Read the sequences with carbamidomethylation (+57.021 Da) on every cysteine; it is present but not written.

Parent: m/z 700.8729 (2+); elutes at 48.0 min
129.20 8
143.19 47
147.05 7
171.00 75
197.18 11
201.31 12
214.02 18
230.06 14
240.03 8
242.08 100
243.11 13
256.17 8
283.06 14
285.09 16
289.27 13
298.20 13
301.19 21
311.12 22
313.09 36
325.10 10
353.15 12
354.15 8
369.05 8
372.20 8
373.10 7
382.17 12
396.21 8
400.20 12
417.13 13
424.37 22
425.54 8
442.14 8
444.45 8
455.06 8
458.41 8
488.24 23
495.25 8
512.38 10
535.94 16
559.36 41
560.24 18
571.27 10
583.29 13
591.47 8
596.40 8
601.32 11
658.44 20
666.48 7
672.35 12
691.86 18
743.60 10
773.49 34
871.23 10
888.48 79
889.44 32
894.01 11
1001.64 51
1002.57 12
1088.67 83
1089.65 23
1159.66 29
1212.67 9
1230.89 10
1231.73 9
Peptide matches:
1. VAAASLDDVAAQAAK | almost certain
Chemical formula: C59H101N17O22
Monoisotopic mass: 1399.7307 Da
Precursor mass error: +0.4 ppm
Bond coverage: 12 of 14
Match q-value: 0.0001
Order not shown by the fragments: V1-A2
Peaks accounted for: 129.20: y1-H2O; 143.19: a2; 147.05: y1; 171.00: b2; 214.02: a3; 242.08: b3; 285.09: a4; 289.27: y3; 313.09: b4; 372.20: a5; 382.17: b5-H2O; 400.20: b5; 417.13: y4; 488.24: y5; 495.25: b6-H2O; 559.36: y6; 560.24: y6 isotope; 658.44: y7; 691.86: precursor-H2O++; 773.49: y8; 888.48: y9; 889.44: y9 isotope; 1001.64: y10; 1002.57: y10 isotope; 1088.67: y11; 1089.65: y11 isotope; 1159.66: y12; 1212.67: y13-H2O; 1230.89: y13; 1231.73: y13 isotope

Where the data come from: The sample is from Methylorubrum extorquens PA1. Sample details: strain: PA1; material: bacterial cells. Digestion: trypsin. The instrument in this experiment was Orbitrap Fusion; ions were fragmented by HCD. Fragment masses are of low resolution, good to about 0.5 m/z.